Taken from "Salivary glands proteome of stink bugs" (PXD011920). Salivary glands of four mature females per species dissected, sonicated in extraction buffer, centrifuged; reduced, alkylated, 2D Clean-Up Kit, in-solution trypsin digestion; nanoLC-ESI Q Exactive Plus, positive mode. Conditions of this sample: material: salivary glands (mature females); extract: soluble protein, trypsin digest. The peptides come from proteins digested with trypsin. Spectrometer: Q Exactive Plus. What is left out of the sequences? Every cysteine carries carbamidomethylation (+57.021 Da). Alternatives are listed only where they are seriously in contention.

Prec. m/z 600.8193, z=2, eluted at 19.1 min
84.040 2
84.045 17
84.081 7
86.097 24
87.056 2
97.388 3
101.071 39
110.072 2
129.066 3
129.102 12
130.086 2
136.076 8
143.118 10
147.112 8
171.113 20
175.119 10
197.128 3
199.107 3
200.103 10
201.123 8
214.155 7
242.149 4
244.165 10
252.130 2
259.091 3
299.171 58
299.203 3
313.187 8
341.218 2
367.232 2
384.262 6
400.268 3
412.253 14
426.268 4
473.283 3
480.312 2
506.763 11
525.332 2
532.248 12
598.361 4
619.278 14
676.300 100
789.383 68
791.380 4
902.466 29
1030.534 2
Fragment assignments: y1 (175.119) | y5 (532.248) | y6 (619.278) | y7 (676.300) | y8 (789.383) | y9 (902.466) | y10 (1030.534) | b2 (171.113) | b3 (299.171) | b4 (412.253) | y10-H2O^2 (506.763) | a2 (143.118) | a4 (384.262) | internal-AQ (200.103) | internal-QI-CO (214.155) | internal-QI (242.149) | internal-AQI (313.187) | internal-AQIL (426.268) | immonium E-H2O (84.045) | immonium L/I (86.097) | immonium N (87.056) | immonium Q (101.071)
Rank 1: VAQILGSGGNER, very high
Elemental formula: C49H85N17O18; Calculated monoisotopic mass: 1199.6258 Da; Error: -1.5 ppm; Matched intensity: 82%; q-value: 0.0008; Neutral mass: 1199.624 Da; Residues whose order the peaks leave open: V1-A2, G8-E11